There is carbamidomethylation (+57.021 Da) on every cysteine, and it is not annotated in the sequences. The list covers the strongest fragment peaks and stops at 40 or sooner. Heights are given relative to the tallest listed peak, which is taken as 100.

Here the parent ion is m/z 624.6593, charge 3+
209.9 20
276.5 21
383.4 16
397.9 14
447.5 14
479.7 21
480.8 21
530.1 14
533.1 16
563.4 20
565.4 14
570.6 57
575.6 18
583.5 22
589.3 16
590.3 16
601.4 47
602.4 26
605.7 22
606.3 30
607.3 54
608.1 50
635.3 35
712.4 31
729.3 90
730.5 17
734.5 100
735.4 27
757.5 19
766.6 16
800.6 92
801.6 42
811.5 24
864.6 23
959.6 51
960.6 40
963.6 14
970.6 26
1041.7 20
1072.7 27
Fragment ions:
276.5,y2
533.1,b16 3+
563.4,b12-H2O 2+ or y16 3+
601.4,y5
635.3,b6
729.3,y6
734.5,b7
735.4,b7 isotope
800.6,y7
801.6,y7 isotope
959.6,b10
970.6,y9
1041.7,y10
1072.7,b11
Assignment: KGQTGYVPAGIAQTSHEK
Match confidence: 99%
Not ruled out: -
Mods: none
Precursor error: +1.3 ppm
Intensity explained: 49%
Bond coverage: 9 of 17
Source protein: cytochrome-c oxidase (ctaC, A0ABN4DY47)
Residues whose order the peaks leave open: K1-Y6, T14-H16, E17-K18

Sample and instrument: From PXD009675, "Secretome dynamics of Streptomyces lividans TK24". Organism(s): Streptomyces lividans TK24. The study follows how the secreted proteome of Streptomyces lividans TK24 changes with growth medium and growth phase. Cultures were grown in minimal medium, minimal medium with casamino acids, nutrient broth or phage medium. Culture supernatants were sampled in mid-log, late-log and stationary phase, with biological replicates. Experimental condition: strain: TK24; material: culture supernatant (secretome); medium: minimal medium; time: late-log exponential phase; method: in-solution digestion. Cleaved with trypsin. Fragmentation was carried out by CID. Low-resolution MS/MS; allow 0.5 m/z on fragment masses.